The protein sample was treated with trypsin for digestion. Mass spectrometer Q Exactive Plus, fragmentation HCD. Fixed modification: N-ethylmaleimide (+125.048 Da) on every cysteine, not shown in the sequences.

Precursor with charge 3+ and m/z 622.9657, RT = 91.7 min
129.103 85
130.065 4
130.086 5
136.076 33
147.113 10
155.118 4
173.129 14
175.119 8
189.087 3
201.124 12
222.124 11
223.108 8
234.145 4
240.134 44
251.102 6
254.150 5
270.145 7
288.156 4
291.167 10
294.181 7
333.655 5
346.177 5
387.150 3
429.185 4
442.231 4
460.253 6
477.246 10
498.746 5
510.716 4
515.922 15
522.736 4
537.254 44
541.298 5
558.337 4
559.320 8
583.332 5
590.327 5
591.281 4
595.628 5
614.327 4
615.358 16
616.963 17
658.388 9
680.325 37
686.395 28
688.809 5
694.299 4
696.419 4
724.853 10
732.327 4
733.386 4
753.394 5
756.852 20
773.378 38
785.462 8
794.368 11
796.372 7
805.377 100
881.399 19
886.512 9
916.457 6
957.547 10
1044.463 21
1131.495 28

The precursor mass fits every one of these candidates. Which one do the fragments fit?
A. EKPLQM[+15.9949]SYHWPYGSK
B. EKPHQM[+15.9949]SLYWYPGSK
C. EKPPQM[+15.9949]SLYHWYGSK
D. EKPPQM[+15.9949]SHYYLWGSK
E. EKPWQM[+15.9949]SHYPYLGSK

D. b and y ions matched to peaks: 5 for A, 5 for B, 5 for C, 9 for D and 6 for E.

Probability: 0.99
What each peak is: 129.103 -> y1-H2O+, 130.086 -> y1-NH3+, 136.076 -> immonium Y, 147.113 -> y1+, 234.145 -> y2+, 240.134 -> b2-H2O+, 291.167 -> y3+, 477.246 -> y4+, 537.254 -> y13+++, 590.327 -> y5+, 616.963 -> prec-H2O+++, 694.299 -> int PPQM[+15.9949]SH, 724.853 -> y12-CH4SO++, 753.394 -> y6+, 756.852 -> y12++, 773.378 -> y13-CH4SO++, 796.372 -> b7-H2O+, 805.377 -> y13++, 916.457 -> y7+